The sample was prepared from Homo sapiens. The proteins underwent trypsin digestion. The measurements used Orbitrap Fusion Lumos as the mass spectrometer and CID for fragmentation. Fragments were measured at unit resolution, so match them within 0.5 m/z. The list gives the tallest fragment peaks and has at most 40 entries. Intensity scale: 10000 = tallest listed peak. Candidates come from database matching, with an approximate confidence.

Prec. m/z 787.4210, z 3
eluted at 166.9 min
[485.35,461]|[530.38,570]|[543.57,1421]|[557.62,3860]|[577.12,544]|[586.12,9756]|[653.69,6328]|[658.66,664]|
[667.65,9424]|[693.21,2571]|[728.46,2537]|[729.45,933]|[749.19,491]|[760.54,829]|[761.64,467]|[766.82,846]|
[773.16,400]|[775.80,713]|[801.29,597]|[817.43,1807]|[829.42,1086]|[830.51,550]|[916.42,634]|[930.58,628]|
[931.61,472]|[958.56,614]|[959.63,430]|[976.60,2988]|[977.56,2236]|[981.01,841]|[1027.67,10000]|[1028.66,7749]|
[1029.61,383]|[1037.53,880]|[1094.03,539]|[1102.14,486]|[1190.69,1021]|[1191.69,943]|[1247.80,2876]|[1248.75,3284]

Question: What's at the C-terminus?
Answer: Arginine (R).

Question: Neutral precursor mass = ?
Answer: Taking the proton mass 1.00728 off the m/z and then multiplying by 3 gives 2359.241 Da.

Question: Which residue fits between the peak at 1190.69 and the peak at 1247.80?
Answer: Gap: 57.11 | Match: glycine (G) | Residue mass: 57.02

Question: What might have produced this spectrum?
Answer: [TMT6plex]-ALAQDTFHGYPGITEELLR
Est. probability: 99%
Alternative assignments: -

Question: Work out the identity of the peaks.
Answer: 485.35 -> b3 | 530.38 -> y4 | 557.62 -> b8^2+ | 586.12 -> b9^2+ | 667.65 -> b10^2+ | 693.21 -> y12^2+ | 728.46 -> b5 | 729.45 -> b5 iso1 | 760.54 -> y6 | 761.64 -> y6 iso1 | 766.82 -> y13^2+ | 829.42 -> b6 | 830.51 -> b6 iso1 | 930.58 -> y8 | 931.61 -> y8 iso1 | 958.56 -> b7-H2O | 976.60 -> b7 | 977.56 -> b7 iso1 | 1027.67 -> y9 | 1028.66 -> y9 iso1 | 1190.69 -> y10 | 1191.69 -> y10 iso1 | 1247.80 -> y11